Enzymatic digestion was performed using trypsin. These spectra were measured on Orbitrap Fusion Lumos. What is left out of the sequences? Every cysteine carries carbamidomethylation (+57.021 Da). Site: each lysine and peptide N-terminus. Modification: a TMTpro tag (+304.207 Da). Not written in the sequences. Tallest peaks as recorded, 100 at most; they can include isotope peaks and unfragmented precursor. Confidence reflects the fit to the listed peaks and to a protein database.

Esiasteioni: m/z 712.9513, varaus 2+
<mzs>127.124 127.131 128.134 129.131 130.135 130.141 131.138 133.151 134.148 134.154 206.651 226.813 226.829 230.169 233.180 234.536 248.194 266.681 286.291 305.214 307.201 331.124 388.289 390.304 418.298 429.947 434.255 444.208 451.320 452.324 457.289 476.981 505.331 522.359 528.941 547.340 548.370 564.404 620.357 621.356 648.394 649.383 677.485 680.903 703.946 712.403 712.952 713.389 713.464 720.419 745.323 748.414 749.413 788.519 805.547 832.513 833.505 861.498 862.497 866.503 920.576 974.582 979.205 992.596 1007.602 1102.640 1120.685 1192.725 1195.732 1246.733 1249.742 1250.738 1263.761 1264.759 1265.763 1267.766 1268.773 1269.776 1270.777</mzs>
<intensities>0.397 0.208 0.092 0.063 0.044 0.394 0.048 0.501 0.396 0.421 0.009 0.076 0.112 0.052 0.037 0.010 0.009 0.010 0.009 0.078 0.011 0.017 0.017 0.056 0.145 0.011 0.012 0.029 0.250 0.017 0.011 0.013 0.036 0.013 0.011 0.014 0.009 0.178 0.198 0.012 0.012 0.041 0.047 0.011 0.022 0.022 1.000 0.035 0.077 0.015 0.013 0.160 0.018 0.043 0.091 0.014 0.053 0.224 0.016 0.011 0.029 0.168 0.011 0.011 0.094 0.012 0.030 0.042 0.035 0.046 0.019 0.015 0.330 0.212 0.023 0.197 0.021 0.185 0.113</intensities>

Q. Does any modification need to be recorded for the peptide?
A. No, none to report.

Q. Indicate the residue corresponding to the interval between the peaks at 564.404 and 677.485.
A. For a gap of 113.081, the match is leucine or isoleucine (L/I), with residue mass 113.084.

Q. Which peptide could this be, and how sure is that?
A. LSDQIIK
Probability: 99%

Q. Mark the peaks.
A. 127.124 -> reporter, 127.131 -> reporter, 128.134 -> reporter, 129.131 -> reporter, 130.135 -> reporter, 130.141 -> reporter, 131.138 -> reporter, 133.151 -> reporter, 134.148 -> reporter, 134.154 -> reporter, 305.214 -> intact tag, 331.124 -> int(SDQ), 390.304 -> a1, 418.298 -> b1, 444.208 -> int(SDQI), 451.320 -> y1, 452.324 -> y1 isotope, 505.331 -> b2, 564.404 -> y2, 620.357 -> b3, 621.356 -> b3 isotope, 677.485 -> y3, 703.946 -> p-H2O++, 712.952 -> p++, 720.419 -> a4, 748.414 -> b4, 749.413 -> b4 isotope, 788.519 -> y4-NH3, 805.547 -> y4, 833.505 -> a5, 861.498 -> b5, 862.497 -> b5 isotope, 920.576 -> y5, 974.582 -> b6, 1007.602 -> y6

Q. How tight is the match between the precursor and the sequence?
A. We calculate m/z 712.9521, so the error is -1.1 ppm.

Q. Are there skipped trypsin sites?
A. No missed cleavages.

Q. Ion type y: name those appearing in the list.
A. y1, y2, y3, y4, y5 and y6.

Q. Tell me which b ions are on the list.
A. b1, b2, b3, b4, b5 and b6.